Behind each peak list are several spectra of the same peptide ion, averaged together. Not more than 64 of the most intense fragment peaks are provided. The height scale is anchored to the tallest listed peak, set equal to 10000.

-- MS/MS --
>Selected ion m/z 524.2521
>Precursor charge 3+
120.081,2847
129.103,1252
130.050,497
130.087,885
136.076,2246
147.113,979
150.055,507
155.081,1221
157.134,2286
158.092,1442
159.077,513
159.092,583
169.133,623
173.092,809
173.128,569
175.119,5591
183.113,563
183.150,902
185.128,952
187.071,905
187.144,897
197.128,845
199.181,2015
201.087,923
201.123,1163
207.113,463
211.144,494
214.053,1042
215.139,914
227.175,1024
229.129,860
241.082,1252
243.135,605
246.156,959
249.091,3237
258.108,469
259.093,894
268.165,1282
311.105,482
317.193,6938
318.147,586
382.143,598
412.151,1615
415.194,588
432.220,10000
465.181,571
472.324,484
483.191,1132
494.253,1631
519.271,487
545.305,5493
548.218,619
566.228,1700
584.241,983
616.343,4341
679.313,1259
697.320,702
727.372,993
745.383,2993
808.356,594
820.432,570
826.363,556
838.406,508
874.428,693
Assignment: TM(ox)YATLEEAIDAAR
Probability correct: 99%
Other contenders: none close
Mods: oxidation on M2
Elemental formula: C66H107N17O25S
Calculated monoisotopic mass: 1569.7345 Da
Share of listed intensity explained: 76%
Backbone bonds with an ion: 12 of 13
Protein: Acidic protein MsyB (msyB, P25738)
Position in protein: 2-15
Peaks accounted for:
  175.119 y1
  246.156 y2
  317.193 y3
  432.220 y4
  545.305 y5
  616.343 y6
  745.383 y7
  874.428 y8
  249.091 b2
  412.151 b3
  483.191 b4
  584.241 b5
  697.320 b6
  826.363 b7
  158.092 y1-NH3
  229.129 y2-NH3
  415.194 y4-NH3
  727.372 y7-H2O
  465.181 b4-H2O
  566.228 b5-H2O
  679.313 b6-H2O
  808.356 b7-H2O
  155.081 internal-AT-H2O
  157.134 internal-AI-CO
  159.077 internal-DA-CO
  173.092 internal-AT
  185.128 internal-AI
  187.071 internal-DA
  187.144 internal-TL-CO
  197.128 internal-TL-H2O
  201.087 internal-EA
  215.139 internal-TL
  241.082 internal-EE-H2O
  243.135 internal-LE
  258.108 internal-DAA
  259.093 internal-EE
  311.105 internal-M(ox)Y
  382.143 internal-M(ox)YA
  136.076 imm. Y

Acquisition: Biological source: Escherichia coli. Peptide fragmentation: HCD.